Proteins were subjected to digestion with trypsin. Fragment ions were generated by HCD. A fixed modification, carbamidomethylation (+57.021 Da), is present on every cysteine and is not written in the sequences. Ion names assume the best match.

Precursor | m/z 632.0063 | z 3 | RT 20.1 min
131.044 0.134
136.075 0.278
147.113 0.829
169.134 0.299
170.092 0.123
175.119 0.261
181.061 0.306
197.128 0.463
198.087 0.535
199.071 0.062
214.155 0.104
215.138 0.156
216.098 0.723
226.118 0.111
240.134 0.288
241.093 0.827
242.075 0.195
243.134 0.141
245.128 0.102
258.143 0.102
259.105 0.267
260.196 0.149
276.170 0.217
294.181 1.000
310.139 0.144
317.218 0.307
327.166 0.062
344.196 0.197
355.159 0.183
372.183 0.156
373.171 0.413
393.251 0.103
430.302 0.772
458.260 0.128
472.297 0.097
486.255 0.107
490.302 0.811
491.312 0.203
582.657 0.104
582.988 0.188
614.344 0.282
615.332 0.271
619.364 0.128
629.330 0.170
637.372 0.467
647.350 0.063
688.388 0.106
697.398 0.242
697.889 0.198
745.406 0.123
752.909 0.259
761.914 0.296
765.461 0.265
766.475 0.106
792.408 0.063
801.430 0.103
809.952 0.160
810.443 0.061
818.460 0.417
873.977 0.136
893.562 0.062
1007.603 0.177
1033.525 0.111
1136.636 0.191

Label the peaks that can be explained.
- 147.113: y_1 +K
- 294.181: y_2 +F
- 393.251: y_3 +V
- 197.128: y_3^2
- 490.302: y_4 +P
- 637.372: y_5 +F
- 765.461: y_6 +K
- 893.562: y_7 +K
- 1007.603: y_8 +N
- 1136.636: y_9 +E
- 697.398: y_11^2 +EK
- 761.914: y_12^2 +E
- 818.460: y_13^2 +L
- 131.044: b_1 +[Carbamyl]-S
- 259.105: b_2 +Q
- 372.183: b_3 +L
- 629.330: b_10^2
- 276.170: y_2-H2O
- 688.388: y_11-H2O^2
- 752.909: y_12-H2O^2
- 809.952: y_13-NH3^2
- 873.977: y_14-NH3^2
- 241.093: b_2-H2O
- 242.075: b_2-NH3
- 355.159: b_3-NH3
- 792.408: b_13-NH3^2
- 344.196: a_3
- 215.138: internal LE-CO
- 240.134: internal EK-H2O
- 243.134: internal LE
- 245.128: internal FP
- 258.143: internal EK

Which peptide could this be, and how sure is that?
[Carbamyl]-SQLEEKENKKFPVFK
Match confidence: 99%

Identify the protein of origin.
Cystatin-B (CSTB, P04080), residues 25 to 39.

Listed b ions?
b1, b2, b3 and b10.

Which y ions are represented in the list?
y1, y2, y3, y4, y5, y6, y7, y8, y9, y11, y12 and y13.